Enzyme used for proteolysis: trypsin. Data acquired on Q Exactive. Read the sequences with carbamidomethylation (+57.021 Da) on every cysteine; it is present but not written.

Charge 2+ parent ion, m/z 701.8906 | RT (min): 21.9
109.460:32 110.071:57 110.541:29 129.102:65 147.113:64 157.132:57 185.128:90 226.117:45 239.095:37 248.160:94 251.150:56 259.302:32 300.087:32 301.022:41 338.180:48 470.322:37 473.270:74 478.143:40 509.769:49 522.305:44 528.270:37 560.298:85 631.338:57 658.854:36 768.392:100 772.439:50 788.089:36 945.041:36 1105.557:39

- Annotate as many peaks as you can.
  y(1) +K 147.113
y(2) +T 248.160
y(4) +PQ 473.270
y(5) +S 560.298
y(6) +A 631.338
y(7) +H 768.392
y(9)++ +HL 509.769
y(10) +S 1105.557
b(2) +LA 185.128
b(5) +LSH 522.305
b(7) +LH 772.439
y(1)-H2O 129.102
a(2) 157.132
int(PQ) 226.117
int(HL) 251.150
int(LSH) 338.180
H immonium 110.071

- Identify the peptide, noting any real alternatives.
  LALSHLHASPQTK
P(correct): 99%
Alternative assignments: n/a

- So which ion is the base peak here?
  m/z: 768.392 | Ion: y(7) | Description: the last 7 residues (HASPQTK), charge 1+

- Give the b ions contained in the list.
  b2, b5 and b7.